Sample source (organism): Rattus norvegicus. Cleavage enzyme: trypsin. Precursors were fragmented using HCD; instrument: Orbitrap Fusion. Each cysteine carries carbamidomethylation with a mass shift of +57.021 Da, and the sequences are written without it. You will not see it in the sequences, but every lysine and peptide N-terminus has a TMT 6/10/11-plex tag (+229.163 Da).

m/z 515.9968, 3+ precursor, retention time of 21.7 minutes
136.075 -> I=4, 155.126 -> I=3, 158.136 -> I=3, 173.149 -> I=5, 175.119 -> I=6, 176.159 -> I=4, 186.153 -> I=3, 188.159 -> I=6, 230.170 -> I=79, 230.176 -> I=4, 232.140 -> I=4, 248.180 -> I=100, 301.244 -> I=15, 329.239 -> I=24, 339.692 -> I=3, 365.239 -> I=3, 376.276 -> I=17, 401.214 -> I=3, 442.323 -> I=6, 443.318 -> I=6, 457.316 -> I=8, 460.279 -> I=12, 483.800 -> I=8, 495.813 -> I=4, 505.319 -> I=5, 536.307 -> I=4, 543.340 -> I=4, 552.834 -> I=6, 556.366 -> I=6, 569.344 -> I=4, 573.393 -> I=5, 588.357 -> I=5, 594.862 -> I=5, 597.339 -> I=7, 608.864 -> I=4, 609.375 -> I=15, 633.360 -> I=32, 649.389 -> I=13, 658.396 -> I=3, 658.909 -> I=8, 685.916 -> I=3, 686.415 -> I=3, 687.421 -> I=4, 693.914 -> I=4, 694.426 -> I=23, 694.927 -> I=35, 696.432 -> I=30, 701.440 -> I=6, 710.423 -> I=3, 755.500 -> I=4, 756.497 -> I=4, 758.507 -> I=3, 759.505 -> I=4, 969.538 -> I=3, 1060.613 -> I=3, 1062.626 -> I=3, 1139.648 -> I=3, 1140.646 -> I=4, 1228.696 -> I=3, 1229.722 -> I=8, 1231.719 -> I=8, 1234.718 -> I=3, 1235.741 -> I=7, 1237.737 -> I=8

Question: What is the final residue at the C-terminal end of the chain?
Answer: K, that is, lysine.

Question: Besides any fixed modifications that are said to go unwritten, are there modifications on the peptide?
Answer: No modification to report.

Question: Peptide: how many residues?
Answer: It has 7 residues.

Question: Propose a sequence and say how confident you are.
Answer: VLNKPCK
Match confidence: 0.99

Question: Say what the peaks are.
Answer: y1 (376.28); y2 (536.31); y3 (633.36); y4 2+ (495.81); y5 2+ (552.83); y6 2+ (609.38); b1 (329.24); b2 (442.32); b3 (556.37); b4 2+ (457.32); a1 (301.24); tag ion (230.17)

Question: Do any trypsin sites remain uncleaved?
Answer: None present.